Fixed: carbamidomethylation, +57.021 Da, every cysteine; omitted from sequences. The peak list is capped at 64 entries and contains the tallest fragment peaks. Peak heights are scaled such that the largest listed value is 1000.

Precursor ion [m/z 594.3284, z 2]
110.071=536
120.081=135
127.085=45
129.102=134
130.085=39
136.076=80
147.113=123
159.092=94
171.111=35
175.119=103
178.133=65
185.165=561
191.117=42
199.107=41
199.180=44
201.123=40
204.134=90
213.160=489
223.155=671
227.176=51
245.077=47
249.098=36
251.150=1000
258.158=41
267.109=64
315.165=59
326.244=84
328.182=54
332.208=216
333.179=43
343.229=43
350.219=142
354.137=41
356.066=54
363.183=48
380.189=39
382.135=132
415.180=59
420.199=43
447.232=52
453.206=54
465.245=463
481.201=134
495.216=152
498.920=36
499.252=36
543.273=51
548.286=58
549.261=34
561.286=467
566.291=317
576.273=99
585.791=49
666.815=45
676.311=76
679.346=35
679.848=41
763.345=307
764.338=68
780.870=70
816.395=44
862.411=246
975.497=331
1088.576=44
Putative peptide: VLLVSDPTTDK 0.99
Modifications: none
Precursor mass error: -1.9 ppm
Backbone bonds with an ion: 8 of 10
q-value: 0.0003
From protein: Insulin-degrading enzyme (IDE, Q24K02)
Residues: 75-85
Measured neutral mass: 1186.642 Da
Residues whose order the peaks leave open: P7-T8, T9-D10
Annotated peaks: 185.165 a2 | 213.160 b2 | 561.286 y5 | 975.497 y9 | 763.345 y7 | 862.411 y8 | 129.102 y1-H2O | 147.113 y1 | 326.244 b3 | 676.311 y6 | 415.180 int(DPTT) | 543.273 y5-H2O | 363.183 y3 | 1088.576 y10 | 130.085 y1-NH3

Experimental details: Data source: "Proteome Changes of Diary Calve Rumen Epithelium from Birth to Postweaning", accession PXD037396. The biological material was derived from Bos taurus. The study follows how the rumen epithelium of dairy calves changes in protein make-up from birth to after weaning. Male Holstein calves were sampled at day 0, 30, 60 and 90 of age, five per age. Their rumen epithelium was profiled by label-free shotgun proteomics. Experimental condition: strain: Holstein; material: rumen epithelium. Digestion was done with trypsin. Spectra were recorded on Q Exactive HF using HCD fragmentation.